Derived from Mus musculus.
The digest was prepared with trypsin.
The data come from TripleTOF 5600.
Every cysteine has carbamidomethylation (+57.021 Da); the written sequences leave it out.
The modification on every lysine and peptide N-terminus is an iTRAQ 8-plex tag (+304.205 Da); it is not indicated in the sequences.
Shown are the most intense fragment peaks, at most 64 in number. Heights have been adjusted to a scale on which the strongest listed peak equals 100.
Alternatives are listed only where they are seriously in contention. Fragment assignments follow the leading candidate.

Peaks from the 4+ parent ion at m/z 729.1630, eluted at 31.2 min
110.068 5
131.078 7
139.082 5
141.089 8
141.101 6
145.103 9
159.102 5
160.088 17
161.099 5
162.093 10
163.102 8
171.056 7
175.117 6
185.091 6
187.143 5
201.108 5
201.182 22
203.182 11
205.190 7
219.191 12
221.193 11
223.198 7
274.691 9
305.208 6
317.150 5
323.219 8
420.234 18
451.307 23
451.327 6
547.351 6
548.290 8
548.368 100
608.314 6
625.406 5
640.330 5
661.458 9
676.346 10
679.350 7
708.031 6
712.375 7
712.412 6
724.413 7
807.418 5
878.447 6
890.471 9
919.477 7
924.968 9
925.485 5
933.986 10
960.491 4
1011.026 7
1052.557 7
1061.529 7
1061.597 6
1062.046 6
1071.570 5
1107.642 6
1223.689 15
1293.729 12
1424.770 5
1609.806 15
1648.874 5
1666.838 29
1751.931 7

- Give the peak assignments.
  451.327 [y1], 548.368 [y2], 274.691 [y2++], 661.458 [y3], 420.234 [b1], 548.290 [b2], 676.346 [b3], 1223.689 [b5], 712.375 [b7++], 1609.806 [b9], 1666.838 [b10], 890.471 [b11++], 933.986 [b12++], 924.968 [b12-H2O++], 925.485 [b12-NH3++], 960.491 [b13-H2O++], 1011.026 [b14-H2O++], 1061.529 [b15-H2O++], 1062.046 [b15-NH3++]

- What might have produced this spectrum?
  DQQKDAEGEGLSATTLLPK 99%

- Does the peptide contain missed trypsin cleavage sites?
  Missed after K4; count 1.

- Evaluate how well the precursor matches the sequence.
  Error +0.2 ppm vs. calculated m/z 729.1628.

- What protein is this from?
  Prenylated Rab acceptor protein 1 (Rabac1, Q9Z0S9), residues 6 to 24.